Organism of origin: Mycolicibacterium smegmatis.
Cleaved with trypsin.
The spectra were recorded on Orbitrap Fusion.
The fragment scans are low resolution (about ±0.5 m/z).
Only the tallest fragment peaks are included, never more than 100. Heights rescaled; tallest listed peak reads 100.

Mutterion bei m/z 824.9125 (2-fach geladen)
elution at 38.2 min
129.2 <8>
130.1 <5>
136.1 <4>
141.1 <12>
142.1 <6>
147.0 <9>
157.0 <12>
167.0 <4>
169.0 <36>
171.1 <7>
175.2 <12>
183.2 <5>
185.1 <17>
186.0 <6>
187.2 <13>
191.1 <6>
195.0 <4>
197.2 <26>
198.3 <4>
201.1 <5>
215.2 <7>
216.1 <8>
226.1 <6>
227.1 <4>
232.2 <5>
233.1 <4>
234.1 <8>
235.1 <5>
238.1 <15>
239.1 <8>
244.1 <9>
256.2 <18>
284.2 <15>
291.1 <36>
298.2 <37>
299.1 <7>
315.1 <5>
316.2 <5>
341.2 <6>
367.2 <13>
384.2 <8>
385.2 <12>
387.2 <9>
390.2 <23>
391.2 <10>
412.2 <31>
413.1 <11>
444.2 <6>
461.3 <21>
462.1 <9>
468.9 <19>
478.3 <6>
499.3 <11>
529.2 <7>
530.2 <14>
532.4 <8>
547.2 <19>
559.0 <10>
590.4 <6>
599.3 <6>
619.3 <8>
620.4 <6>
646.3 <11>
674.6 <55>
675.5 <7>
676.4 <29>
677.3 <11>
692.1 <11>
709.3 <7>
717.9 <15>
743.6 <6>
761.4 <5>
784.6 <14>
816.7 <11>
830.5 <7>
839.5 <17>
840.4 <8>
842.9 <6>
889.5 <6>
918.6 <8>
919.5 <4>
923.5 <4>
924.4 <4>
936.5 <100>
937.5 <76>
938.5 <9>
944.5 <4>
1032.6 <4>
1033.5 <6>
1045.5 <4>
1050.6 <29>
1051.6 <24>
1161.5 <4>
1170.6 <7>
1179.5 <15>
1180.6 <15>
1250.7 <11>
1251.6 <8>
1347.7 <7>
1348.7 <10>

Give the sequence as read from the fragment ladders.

The neutral mass of the precursor (m/z 824.9125, 2+) is 1647.810 Da.

In the y series, reading runs from the C-terminus and begins at water plus a proton (19.018):
y2 234.1: +215.1 = tentatively K/Q + S, or N + T, order unknown
y3 291.1: +57.0 = G
y4 390.2: +99.1 = V
y5 461.3: +71.1 = A
y6 532.4: +71.1 = A
y7 619.3: +86.9 = S
y8 676.4: +57.1 = G
y9 839.5: +163.1 = Y
y10 936.5: +97.0 = P
y11 1050.6: +114.1 = N
y12 1179.5: +128.9 = E
y13 1250.7: +71.2 = A
y14 1347.7: +97.0 = P
MH+ exceeds the last y ion by 301.1, corresponding to tentatively D + W, order unknown

b-ion series, N-terminus onward, starting at 1.007 (a proton):
b2 215.2: +214.2 = tentatively D + V, or L/I + T, order unknown
b? 599.3: +384.1 = an unresolved gap

Joining the ladders at b 215.2 and y 1347.7: 86.9 = S

Putting the steps together: [gap 214.2]SPAENPYGSAAVG[gap 215.1]. This is not a full sequence.

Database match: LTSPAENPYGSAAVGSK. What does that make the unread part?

The gap of 214.2 is LT, calculated 214.132.
The gap of 215.1 is SK, calculated 215.127.
Peptide mass: 1647.810 Da (calculated).

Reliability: confident
Matched peaks: {"y1-H2O": 129.2, "imm(Y)": 136.1, "a2": 187.2, "b2-H2O": 197.2, "b2": 215.2, "y2-H2O": 216.1, "y2": 234.1, "b3-H2O": 284.2, "y3": 291.1, "y4": 390.2, "y5-NH3": 444.2, "y5": 461.3, "y10^2": 468.9, "y6": 532.4, "y12^2": 590.4, "b6": 599.3, "y7": 619.3, "y14^2": 674.6, "y8": 676.4, "y8 isotope": 677.3, "y15^2": 717.9, "y9": 839.5, "y9 isotope": 840.4, "y10-H2O": 918.6, "y10": 936.5, "y10 isotope": 937.5, "y11-H2O": 1032.6, "y11-NH3": 1033.5, "y11": 1050.6, "y11 isotope": 1051.6, "y12-H2O": 1161.5, "b12-H2O": 1170.6, "y12": 1179.5, "y13": 1250.7, "y13 isotope": 1251.6, "y14": 1347.7}